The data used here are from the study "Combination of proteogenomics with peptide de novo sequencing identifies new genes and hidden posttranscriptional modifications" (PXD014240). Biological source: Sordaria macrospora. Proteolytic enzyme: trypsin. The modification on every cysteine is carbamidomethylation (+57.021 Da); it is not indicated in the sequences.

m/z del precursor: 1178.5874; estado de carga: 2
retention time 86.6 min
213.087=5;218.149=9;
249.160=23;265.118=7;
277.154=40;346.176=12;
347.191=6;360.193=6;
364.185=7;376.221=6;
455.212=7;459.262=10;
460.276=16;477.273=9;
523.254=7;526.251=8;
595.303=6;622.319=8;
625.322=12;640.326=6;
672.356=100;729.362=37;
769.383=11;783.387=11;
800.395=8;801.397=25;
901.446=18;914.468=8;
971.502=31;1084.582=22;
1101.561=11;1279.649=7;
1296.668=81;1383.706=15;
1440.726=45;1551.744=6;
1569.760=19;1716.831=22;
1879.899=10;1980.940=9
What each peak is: {"218.149": "y2", "347.191": "y3", "460.276": "y4", "672.356": "y6", "801.397": "y7", "914.468": "y8", "971.502": "y9", "1084.582": "y10", "1296.668": "y12", "1383.706": "y13", "1440.726": "y14", "1569.760": "y15", "1716.831": "y16", "1879.899": "y17", "1980.940": "y18", "277.154": "b2", "376.221": "b3", "477.273": "b4", "640.326": "b5", "783.387": "y7-H2O", "1279.649": "y12-NH3", "1551.744": "y15-H2O", "459.262": "b4-H2O", "622.319": "b5-H2O", "769.383": "b6-H2O", "249.160": "a2", "213.087": "internal-PD", "265.118": "internal-TY", "346.176": "internal-YVT-H2O", "364.185": "internal-YVT", "455.212": "internal-LEPD", "526.251": "internal-PDLEA", "625.322": "internal-PDLGLE"}
Hits:
1. LYVTYFEGSPDLGLEPDLEAK	firm, 99%
Modifications: none
Molecular formula: C109H162N22O36
Calculated monoisotopic mass: 2355.1522 Da
Explained intensity: 87%
Bond coverage: 16 of 20
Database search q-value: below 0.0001
From protein: Alanine--tRNA ligase (ALA1, A0A8S8ZG11)
Protein's organism: Sordaria macrospora
Neutral mass: 2355.160 Da
Order taken from the database: L1-Y2, P10-D11, P16-D17, A20-K21